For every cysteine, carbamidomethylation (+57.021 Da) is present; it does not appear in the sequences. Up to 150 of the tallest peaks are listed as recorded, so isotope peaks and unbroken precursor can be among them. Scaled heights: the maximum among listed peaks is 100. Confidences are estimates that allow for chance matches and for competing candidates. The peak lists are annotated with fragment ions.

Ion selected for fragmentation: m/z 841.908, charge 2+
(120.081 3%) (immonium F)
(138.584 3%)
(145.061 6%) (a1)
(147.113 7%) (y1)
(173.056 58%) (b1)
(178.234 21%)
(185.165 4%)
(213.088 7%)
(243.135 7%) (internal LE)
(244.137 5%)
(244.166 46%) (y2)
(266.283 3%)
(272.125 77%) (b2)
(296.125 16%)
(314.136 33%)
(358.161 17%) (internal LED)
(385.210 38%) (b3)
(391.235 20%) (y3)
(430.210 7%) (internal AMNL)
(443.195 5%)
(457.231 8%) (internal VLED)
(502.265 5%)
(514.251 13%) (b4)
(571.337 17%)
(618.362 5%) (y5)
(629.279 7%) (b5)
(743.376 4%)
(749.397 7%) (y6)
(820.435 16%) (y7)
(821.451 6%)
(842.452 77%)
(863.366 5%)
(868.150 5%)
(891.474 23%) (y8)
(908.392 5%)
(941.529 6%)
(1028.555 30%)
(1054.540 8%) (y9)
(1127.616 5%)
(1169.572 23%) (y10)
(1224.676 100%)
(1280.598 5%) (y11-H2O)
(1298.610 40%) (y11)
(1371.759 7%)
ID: [Carbamyl]-EVLEDYAAMNLFPK, probability 90%
Matched intensity: 54% | Backbone bonds with an ion: 12 of 13 | Protein: Uncharacterized protein LOC113493393 (LOC113493393, A0A7E5VFT7) | Residues: 357-370

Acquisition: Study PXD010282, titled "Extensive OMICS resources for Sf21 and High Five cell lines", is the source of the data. Organisms in this study: Spodoptera frugiperda and Trichoplusia ni. Recorded for this sample: strain: High Five; material: cells; extract: tryptic peptides, high pH reversed-phase prefractionated; method: MaxQuant Andromeda peak list, HCD FTMS. Digested with trypsin. Fragment m/z values are singly charged equivalents where a charge could be assigned, and as recorded otherwise.